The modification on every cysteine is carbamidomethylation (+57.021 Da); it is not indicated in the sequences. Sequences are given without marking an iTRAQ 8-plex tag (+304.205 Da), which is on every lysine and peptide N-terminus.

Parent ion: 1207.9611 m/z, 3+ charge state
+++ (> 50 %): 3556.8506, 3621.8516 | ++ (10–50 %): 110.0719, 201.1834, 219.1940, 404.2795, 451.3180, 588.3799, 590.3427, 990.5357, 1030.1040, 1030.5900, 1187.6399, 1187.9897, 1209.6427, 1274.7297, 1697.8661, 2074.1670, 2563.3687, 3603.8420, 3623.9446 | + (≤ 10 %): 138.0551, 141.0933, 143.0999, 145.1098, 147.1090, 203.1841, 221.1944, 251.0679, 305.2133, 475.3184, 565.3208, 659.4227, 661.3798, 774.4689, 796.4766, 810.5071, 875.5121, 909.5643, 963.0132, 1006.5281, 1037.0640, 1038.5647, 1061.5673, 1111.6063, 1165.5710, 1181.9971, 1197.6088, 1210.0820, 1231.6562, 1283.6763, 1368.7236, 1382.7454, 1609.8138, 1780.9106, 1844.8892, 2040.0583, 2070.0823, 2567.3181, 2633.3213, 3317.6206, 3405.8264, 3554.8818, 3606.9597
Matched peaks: 451.3180 y1 +K, 588.3799 y2 +H, 659.4227 y3 +A, 796.4766 y4 +H, 909.5643 y5 +L, 1111.6063 y7 +SD, 1382.7454 y10 +SAL, 963.0132 y15++, 2040.0583 y16 +D, 1609.8138 y28++, 404.2795 b1 +V, 475.3184 b2 +A, 590.3427 b3 +D, 661.3798 b4 +A, 774.4689 b5 +L, 875.5121 b6 +T, 990.5357 b7 +N(deam), 1061.5673 b8 +A, 1368.7236 b11 +VAH, 1697.8661 b14 +VDD, 1844.8892 b15 +M(ox), 1780.9106 b15-CH4SO, 110.0719 immonium H, 305.2133 tag ion
Putative peptide: VADALTN(deam)AVAHVDDM(ox)PNALSALSDLHAHK (0.98)
Monoisotopic mass: 3620.8718 Da
Precursor mass error: -2.9 ppm
Intensity explained: 27%
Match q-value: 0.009
Protein: Hemoglobin subunit alpha (HBA1, P69905)
Taxon: Homo sapiens
Precursor neutral mass: 3620.861 Da
Order taken from the database: V9-H11, V12-D13, P16-L19, S20-L22, S23-D24

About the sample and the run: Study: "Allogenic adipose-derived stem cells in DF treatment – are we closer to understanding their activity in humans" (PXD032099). This sample is of Homo sapiens origin. Sample details: material: wound scraping; clinical group: neuropathic diabetic foot ulcer. Protease used: trypsin. Instrument used: Q Exactive. Fragments with a clear isotope pattern were recalculated as singly charged ions.